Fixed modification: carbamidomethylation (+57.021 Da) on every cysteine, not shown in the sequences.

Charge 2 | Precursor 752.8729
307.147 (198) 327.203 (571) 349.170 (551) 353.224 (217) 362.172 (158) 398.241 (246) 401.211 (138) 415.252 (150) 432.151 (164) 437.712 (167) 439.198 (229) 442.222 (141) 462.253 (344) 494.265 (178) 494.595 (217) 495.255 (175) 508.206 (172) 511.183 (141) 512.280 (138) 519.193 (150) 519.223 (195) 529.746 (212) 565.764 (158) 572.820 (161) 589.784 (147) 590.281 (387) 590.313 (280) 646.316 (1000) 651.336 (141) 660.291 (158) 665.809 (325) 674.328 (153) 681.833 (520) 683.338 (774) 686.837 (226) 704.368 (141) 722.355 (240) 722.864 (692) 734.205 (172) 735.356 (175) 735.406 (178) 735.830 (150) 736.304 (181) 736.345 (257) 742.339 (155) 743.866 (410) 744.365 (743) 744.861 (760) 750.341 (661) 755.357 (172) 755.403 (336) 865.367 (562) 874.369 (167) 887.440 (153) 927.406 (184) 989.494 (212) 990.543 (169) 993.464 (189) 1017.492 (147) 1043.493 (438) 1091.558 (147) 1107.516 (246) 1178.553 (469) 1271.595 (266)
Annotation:
- 327.203: b4
- 349.170: y3
- 398.241: b5
- 462.253: y4
- 494.265: b6-H2O
- 495.255: b6-NH3
- 512.280: b6
- 589.784: y11++
- 590.313: y6
- 646.316: y12++
- 681.833: y13++
- 743.866: precursor-H2O++
- 744.365: precursor-NH3++
- 744.861: precursor-NH3++ M+1
- 750.341: y7
- 755.403: b8
- 865.367: y8
- 993.464: y9
- 1043.493: b11
- 1107.516: y10
- 1178.553: y11
- 1271.595: b13
Top candidate: AAALANKDCGALDSK [possible]; alternatively AAALANKDCGAIDSK [possible]
Precursor neutral mass: 1503.731 Da

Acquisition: Biological source: Flavobacterium sp. F52. Recorded for this sample: strain: DSM2064 (UW101); material: whole cells; medium: minimal A medium with glucose. The peptides result from digestion with trypsin. The measurements were made on Orbitrap Fusion.